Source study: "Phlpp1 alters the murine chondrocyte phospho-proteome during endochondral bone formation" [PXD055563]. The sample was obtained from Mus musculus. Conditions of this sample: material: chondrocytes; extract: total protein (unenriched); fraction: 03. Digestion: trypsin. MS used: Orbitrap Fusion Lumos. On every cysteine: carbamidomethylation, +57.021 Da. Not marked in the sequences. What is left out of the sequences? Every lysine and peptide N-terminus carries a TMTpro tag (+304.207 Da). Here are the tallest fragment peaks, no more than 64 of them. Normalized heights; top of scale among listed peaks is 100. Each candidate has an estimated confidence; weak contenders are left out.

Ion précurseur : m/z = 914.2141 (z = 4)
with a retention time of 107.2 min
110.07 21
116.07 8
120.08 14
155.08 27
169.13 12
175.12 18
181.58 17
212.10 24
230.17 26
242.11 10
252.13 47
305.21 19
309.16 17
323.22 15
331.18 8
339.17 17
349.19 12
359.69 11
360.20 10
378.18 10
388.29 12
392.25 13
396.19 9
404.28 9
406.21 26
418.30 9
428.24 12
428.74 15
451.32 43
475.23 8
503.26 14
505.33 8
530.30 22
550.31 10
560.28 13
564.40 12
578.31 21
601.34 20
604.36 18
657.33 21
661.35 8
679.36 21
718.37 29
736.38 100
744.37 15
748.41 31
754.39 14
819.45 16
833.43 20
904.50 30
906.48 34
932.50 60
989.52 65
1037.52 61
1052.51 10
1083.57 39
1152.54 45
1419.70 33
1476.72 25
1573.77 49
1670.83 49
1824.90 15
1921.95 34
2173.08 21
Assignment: SGETGPVGPPGSPGPPGPPGPPGPGIDMSAFAGLGQR (0.99)
Modified residues: only the fixed ones; Molecular formula: C155[13C]7H250N42[15N]2O50S; Calculated mass: 3652.8269 Da; Mass error: +0.1 ppm; Backbone bonds with an ion: 23 of 36; Organism: Mus musculus; Neutral mass: 3652.827 Da; Order not shown by the fragments: G2-E3, P9-G14, P15-G17, P19-G20, P24-I26, G33-L34, G35-Q36
Peak annotations: F immonium (120.08); internal-GP (155.08); y1 (175.12); internal-GPG (212.10); internal-PGS (242.11); internal-GPP (252.13); tag ion (305.21); internal-GPPG (309.16); internal-PPGS (339.17); internal-PGPP (349.19); y3 (360.20); b1 (392.25); internal-PGSPG (396.19); internal-PGPPG (406.21); internal-PGPPGP (503.26); y5 (530.30); a3 (550.31); b3 (578.31); y6 (601.34); b4-H2O (661.35); b4 (679.36); b5-H2O (718.37); b5 (736.38); y7 (748.41); y8 (819.45); b6 (833.43); a7 (904.50); y9 (906.48); b7 (932.50); b8 (989.52); y10 (1037.52); y11 (1152.54); y14 (1419.70); y15 (1476.72); y16 (1573.77); y17 (1670.83); y19 (1824.90); y20 (1921.95); y23 (2173.08)